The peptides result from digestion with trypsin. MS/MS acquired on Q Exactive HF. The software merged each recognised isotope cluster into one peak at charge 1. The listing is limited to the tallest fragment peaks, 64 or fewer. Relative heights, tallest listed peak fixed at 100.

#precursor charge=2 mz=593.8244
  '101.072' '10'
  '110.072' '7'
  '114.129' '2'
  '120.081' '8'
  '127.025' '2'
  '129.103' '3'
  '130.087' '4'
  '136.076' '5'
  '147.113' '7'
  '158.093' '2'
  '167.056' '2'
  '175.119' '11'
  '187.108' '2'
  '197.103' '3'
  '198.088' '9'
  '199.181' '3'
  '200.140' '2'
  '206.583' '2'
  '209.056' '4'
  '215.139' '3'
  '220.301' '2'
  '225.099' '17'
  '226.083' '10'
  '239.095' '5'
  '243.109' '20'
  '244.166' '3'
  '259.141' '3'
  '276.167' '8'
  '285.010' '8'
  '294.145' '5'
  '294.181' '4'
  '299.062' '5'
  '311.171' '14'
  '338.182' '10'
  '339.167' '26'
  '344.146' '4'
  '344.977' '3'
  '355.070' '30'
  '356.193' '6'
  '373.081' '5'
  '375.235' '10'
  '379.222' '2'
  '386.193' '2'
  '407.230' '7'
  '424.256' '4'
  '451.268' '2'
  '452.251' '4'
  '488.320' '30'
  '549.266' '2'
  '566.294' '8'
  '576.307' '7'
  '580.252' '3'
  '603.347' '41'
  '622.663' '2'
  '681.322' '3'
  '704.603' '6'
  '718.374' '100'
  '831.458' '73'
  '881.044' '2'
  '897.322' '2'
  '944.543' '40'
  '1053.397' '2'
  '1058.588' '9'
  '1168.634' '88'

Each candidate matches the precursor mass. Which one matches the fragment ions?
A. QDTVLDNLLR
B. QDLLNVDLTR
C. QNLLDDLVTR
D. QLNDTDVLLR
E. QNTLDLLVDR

C
b and y ions that find a matching peak: 2 for A, 4 for B, 11 for C, 4 for D and 4 for E.

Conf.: 99%
What each peak is: 175.119 (y(1)), 276.167 (y(2)), 375.235 (y(3)), 488.320 (y(4)), 603.347 (y(5)), 718.374 (y(6)), 831.458 (y(7)), 944.543 (y(8)), 1058.588 (y(9)), 243.109 (b(2)), 356.193 (b(3)), 158.093 (y(1)-17), 259.141 (y(2)-17), 407.230 (y(7)-18^2), 225.099 (b(2)-18), 226.083 (b(2)-17), 338.182 (b(3)-18), 339.167 (b(3)-17), 451.268 (b(4)-18), 452.251 (b(4)-17), 566.294 (b(5)-18), 681.322 (b(6)-18), 101.072 (a(1)), 344.146 (internal LDD)